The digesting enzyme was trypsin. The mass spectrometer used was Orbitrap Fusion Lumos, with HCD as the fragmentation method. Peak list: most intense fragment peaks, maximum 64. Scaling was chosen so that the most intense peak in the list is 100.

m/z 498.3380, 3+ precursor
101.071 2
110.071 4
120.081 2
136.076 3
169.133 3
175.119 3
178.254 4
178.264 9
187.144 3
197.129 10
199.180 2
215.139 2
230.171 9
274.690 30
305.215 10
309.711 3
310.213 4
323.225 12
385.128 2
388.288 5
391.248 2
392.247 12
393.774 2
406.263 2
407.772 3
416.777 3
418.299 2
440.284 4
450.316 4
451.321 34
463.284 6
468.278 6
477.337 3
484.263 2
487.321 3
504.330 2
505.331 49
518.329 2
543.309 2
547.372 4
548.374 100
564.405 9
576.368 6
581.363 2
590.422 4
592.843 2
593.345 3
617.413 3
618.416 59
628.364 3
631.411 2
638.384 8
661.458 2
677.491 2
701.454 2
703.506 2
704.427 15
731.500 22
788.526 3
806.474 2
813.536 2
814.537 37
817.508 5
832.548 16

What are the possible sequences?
{"[TMTpro]-SIILTIPK[TMTpro]": 0.99}

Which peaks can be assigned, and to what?
548.374 [y2], 618.416 [b3], 505.331 [b2], 814.537 [b5-H2O], 451.321 [y1], 274.690 [y2^2], 731.500 [b4], 832.548 [b5], 392.247 [b1], 305.215 [cleaved tag], 197.129 [internal-LT-H2O], 590.422 [a3], 477.337 [a2], 487.321 [b2-H2O], 187.144 [internal-LT-CO], 215.139 [internal-LT], 661.458 [y3], 703.506 [a4]

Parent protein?
Coagulation factor XIII A chain (F13a1, Q8BH61), residues 625 to 632.